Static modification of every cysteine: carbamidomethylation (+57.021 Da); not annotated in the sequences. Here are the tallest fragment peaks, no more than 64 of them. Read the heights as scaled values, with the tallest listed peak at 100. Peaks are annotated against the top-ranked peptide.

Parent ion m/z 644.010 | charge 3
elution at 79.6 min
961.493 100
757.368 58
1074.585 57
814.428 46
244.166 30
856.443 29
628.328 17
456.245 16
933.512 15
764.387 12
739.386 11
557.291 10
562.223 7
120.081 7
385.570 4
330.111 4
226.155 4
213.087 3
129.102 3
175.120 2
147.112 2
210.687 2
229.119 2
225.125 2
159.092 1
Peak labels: 147.112 is y1 +K; 244.166 is y2 +P; 456.245 is y4 +PD; 557.291 is y5 +T; 628.328 is y6 +A; 757.368 is y7 +E; 856.443 is y8 +V; 814.428 is b8; 961.493 is b9 +F; 1074.585 is b10 +L; 129.102 is y1-H2O; 226.155 is y2-H2O; 213.087 is int PD; 229.119 is int VE; 120.081 is immonium F
ID: KIGDSLAEFLVEATPDPK
Conf.: 99%
Modified residues: none
Molecular formula: C87H140N20O29
Calculated monoisotopic mass: 1929.0095 Da
Intensity explained: 86%
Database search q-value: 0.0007
Neutral mass: 1929.008 Da

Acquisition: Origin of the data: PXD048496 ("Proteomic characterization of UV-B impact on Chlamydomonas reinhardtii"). The sample originates from Chlamydomonas reinhardtii. The digesting enzyme was trypsin. Instrument = Q Exactive HF.